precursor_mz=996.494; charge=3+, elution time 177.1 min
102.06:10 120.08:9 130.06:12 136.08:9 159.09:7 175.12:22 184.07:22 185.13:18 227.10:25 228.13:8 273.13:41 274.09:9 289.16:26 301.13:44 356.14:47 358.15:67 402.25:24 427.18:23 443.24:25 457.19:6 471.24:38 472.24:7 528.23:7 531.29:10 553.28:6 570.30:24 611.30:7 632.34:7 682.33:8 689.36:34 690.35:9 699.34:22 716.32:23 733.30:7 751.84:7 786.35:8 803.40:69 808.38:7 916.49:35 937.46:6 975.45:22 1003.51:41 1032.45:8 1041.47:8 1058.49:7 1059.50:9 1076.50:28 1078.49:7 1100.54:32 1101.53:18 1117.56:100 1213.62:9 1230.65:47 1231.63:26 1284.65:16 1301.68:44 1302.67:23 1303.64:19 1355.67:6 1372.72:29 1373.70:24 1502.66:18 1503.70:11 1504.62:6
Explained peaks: y1 +R 175.12 | y3 +GG 289.16 | y4 +L 402.25 | y5 +E 531.29 | y6 +T 632.34 | y7 +G 689.36 | y8 +N 803.40 | y9 +L 916.49 | y10 +S 1003.51 | y11 +N 1117.56 | y12 +I 1230.65 | y13 +A 1301.68 | y14 +A 1372.72 | b2 +[+57.0215]-GW 301.13 | b3 +G 358.15 | b4 +I 471.24 | b5 +V 570.30 | b6 +E 699.34 | b8 +FE 975.45 | b9 +T 1076.50 | b13 1502.66 | y11-NH3 1100.54 | y12-NH3 1213.62 | y13-NH3 1284.65 | b9-H2O 1058.49 | a2 273.13 | a4 443.24 | internal AL 185.13 | internal PE 227.10 | internal IN 228.13 | internal PEE 356.14 | internal PEEA 427.18 | internal PEEALA 611.30 | imm E 102.06 | imm F 120.08 | imm W 159.09 | b9-H2O iso1 1059.50
Leading candidate: [+57.0215]-GWGIVEFETPEEALAAINSLNGTELGGR
Est. probability: 65%
Other candidates: none found
Observed mass: 2986.460 Da

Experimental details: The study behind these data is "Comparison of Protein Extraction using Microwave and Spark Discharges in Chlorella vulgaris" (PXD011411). Organism of origin: Chlorella vulgaris. The study compares protein extraction from the green alga Chlorella vulgaris by classical microwave treatment and by a self-developed spark discharge (plasma), and looks at protein modifications to judge which method is gentler. Proteins were recovered from the supernatant and the pellet, processed either directly after treatment or after 2 h incubation on ice. The sample: material: whole cells; treatment: spark discharge; extract: pellet; time: directly processed. Digestion: trypsin. Note that the data were acquired on Q Exactive with HCD fragmentation.